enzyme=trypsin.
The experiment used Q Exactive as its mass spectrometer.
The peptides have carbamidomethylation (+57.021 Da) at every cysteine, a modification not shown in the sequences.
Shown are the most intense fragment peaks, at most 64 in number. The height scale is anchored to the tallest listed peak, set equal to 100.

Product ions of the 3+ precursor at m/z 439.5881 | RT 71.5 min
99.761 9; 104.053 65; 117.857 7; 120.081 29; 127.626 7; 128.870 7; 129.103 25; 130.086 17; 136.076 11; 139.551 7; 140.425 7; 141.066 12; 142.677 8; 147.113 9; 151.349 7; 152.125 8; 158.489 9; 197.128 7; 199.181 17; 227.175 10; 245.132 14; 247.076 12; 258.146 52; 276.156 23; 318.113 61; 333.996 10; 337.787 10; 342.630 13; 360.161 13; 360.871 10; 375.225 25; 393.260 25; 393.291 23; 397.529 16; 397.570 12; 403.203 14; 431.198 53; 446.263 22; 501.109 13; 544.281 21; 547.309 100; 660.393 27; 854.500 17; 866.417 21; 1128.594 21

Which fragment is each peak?
- 147.113: y1 +K
- 276.156: y2 +E
- 375.225: y3 +V
- 446.263: y4 +A
- 547.309: y5 +T
- 660.393: y6 +L
- 318.113: b3 +ADM
- 431.198: b4 +L
- 544.281: b5 +I
- 129.103: y1-18
- 130.086: y1-17
- 258.146: y2-18
- 403.203: a4
- 199.181: int. LI-28
- 227.175: int. LI
- 245.132: int. ML
- 247.076: int. DM
- 360.161: int. DML
- 104.053: M immonium

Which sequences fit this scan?
ADMLIILTAVEK - 99%

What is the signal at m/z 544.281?
What appears at m/z 544.281 is b5, namely the first 5 residues (ADMLI), charge 1+.

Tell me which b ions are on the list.
b3, b4 and b5.